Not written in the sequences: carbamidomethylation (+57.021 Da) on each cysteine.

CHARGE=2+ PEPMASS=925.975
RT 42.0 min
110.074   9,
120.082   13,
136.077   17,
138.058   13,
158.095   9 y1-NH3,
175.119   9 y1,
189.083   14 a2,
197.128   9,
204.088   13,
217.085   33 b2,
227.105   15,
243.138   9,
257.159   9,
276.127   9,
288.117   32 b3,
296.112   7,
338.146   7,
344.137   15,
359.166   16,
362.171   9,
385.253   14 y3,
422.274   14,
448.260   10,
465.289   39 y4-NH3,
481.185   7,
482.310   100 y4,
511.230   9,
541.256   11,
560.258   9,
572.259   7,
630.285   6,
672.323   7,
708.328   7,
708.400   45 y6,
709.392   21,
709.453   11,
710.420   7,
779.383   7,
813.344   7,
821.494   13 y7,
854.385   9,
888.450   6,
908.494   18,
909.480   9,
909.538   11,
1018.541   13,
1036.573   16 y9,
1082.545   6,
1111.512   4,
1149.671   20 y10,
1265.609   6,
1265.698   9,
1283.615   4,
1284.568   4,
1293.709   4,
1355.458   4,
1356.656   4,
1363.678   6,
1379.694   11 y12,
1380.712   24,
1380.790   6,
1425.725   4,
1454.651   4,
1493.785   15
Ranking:
1) SEAALDDLQSLPEPPIR: very strong, 99%
Modified residues: none
Calculated monoisotopic mass: 1849.9422 Da
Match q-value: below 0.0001
Source protein: CRACD like (CRACDL, A0A5F9DUL1)
Residues whose order the peaks leave open: S1-E2, A4-L5, Q9-S10, P12-E13, P15-I16

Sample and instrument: The sample was prepared from Oryctolagus cuniculus cuniculus. The sample: strain: paternal line R; material: spermatozoa. enzyme=trypsin. Recorded on TripleTOF 5600.